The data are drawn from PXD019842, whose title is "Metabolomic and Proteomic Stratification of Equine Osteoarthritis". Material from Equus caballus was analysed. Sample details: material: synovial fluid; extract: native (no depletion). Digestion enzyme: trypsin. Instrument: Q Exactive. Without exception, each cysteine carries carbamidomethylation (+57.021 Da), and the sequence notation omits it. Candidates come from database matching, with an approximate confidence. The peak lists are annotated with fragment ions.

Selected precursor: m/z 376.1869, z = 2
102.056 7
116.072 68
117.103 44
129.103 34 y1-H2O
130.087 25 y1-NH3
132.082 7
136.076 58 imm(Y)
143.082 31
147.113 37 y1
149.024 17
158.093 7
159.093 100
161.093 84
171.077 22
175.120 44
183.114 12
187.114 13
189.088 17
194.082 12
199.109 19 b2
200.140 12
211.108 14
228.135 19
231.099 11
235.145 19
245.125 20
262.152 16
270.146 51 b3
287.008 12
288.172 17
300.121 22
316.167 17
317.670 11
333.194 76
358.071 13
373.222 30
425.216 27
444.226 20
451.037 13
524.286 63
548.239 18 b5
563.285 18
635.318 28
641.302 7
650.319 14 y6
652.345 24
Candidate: TPAYDGK
Conf.: 75%
Measured neutral mass: 750.359 Da